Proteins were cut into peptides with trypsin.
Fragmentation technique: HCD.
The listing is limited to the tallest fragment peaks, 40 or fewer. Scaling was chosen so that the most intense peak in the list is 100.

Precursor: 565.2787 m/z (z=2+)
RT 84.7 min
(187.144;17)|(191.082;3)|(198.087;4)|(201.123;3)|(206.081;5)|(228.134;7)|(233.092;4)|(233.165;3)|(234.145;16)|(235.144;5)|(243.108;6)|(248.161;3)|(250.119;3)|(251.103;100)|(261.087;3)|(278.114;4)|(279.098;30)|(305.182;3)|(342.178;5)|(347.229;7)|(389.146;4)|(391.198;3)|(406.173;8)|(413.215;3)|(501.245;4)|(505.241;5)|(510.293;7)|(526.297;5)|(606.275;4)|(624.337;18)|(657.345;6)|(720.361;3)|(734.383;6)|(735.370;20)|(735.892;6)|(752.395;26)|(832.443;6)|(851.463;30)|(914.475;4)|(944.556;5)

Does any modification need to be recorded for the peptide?
None to report.

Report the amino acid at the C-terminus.
Residue: lysine (K).

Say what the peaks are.
201.123 int. LS, 228.134 int. VQ, 234.145 y(2)+, 243.108 int. QN, 250.119 int. NY-CO, 251.103 a(2)+, 261.087 b(2)-H2O+, 278.114 int. NY, 279.098 b(2)+, 342.178 int. VQN, 347.229 y(3)+, 391.198 int. YVQ, 406.173 int. QNY, 505.241 int. YVQN, 510.293 y(4)+, 624.337 y(5)+, 734.383 y(6)-H2O+, 735.370 y(6)-NH3+, 752.395 y(6)+, 851.463 y(7)+

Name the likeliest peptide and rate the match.
#1 DYVQNYLSK (prob. 99%)